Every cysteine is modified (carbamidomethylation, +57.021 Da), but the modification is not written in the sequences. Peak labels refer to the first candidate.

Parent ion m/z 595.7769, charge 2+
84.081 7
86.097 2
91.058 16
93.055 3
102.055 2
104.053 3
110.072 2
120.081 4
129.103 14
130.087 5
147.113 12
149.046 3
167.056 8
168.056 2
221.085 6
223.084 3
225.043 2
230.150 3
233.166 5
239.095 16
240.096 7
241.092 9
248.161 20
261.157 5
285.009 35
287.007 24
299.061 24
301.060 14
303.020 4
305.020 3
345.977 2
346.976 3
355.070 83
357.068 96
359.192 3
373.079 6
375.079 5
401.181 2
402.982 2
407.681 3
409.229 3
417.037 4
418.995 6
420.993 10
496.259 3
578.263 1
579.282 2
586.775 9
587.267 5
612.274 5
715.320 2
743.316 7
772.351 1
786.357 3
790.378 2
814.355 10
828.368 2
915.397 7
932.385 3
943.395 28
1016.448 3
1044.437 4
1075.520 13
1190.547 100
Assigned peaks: imm. K-NH3 at 84.081, imm. E at 102.055, imm. M at 104.053, y1-H2O at 129.103, y1-NH3 at 130.087, y1 at 147.113, y2-H2O at 230.150, y2 at 248.161, y3-H2O at 359.192, b3 at 401.181, b7(2+) at 407.681, y5 at 579.282, precursor-H2O(2+) at 586.775, precursor-NH3(2+) at 587.267, b5 at 612.274, a6 at 715.320, b6 at 743.316, a7 at 786.357, y7 at 790.378, b7 at 814.355, a8 at 915.397, b8 at 943.395, a9 at 1016.448, b9 at 1044.437, y9 at 1075.520, precursor at 1190.547
Top candidate: DREPNMAETK
Reliability: high
Modifications: none
Chemical formula: C47H79N15O19S
Calculated monoisotopic mass: 1189.5397 Da
Share of listed intensity explained: 40%
Cleavages seen: 7 of 9
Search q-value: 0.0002
Order not fixed by the main ion series: R2-E3, P4-N5

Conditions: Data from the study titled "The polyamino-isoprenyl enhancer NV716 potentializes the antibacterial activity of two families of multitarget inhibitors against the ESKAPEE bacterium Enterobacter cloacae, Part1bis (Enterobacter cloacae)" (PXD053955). The sample under study is from Enterobacter cloacae. Conditions of this sample: strain: ATCC 23355; material: cell lysate; extract: streptavidin enrichment of click-labelled proteins. The proteins were cleaved with trypsin. Tandem mass spectra were obtained on Q Exactive Plus. Multiply charged fragments may be listed at their singly charged m/z, since the data were charge-deconvoluted.